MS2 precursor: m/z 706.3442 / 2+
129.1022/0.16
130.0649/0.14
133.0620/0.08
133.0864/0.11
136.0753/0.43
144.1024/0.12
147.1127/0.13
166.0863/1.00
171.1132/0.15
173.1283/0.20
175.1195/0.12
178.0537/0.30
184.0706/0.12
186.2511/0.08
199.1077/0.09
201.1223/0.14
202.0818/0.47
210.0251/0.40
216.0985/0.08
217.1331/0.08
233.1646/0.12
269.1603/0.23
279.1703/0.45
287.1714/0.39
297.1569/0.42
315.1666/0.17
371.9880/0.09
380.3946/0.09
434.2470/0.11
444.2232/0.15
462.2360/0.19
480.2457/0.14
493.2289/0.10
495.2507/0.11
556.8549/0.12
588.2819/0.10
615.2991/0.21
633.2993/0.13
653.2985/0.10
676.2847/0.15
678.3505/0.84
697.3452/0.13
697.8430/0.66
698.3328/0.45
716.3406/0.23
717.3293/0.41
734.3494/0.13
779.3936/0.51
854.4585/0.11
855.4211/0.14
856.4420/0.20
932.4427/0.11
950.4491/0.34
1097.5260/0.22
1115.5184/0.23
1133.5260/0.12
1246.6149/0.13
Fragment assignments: 166.0863 [y1], 279.1703 [y2], 480.2457 [y5], 678.3505 [y7], 779.3936 [y8], 950.4491 [y10], 1097.5260 [y11], 202.0818 [b3], 315.1666 [b4], 462.2360 [b5], 633.2993 [b7], 734.3494 [b8], 932.4427 [b10], 1133.5260 [b13], 1246.6149 [b14], 184.0706 [b3-H2O], 297.1569 [b4-H2O], 444.2232 [b5-H2O], 716.3406 [b8-H2O], 717.3293 [b8-NH3], 1115.5184 [b13-H2O], 287.1714 [a4], 697.3452 [prec-H2O(2+)], 697.8430 [prec-NH3(2+)], 171.1132 [internal-TP-CO], 173.1283 [internal-SL-CO], 199.1077 [internal-TP], 201.1223 [internal-SL], 216.0985 [internal-NT]
Likeliest peptide: GGSLFGNTPTGGSLF (prob. 99%)
Calculated mass: 1410.6779 Da
Share of listed intensity explained: 65%
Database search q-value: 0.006
Species: Dictyostelium discoideum
Specificity: one end was not made by the enzyme
Residues whose order the peaks leave open: G1-S3, G6-N7, P9-T10, G11-S13

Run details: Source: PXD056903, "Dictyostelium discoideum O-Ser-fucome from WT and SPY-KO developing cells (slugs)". The sample derives from Dictyostelium discoideum. Anti-FOS antibody bead immunoprecipitation from CHAPS lysate, elution with methylfucoside in urea, reduction, alkylation, LysC/trypsin digestion, C18 cleanup; nanoLC 75 min gradient, Q Exactive Plus, stepped HCD, top 20. Proteolysis: trypsin. Fragmentation: HCD; instrument: Q Exactive Plus.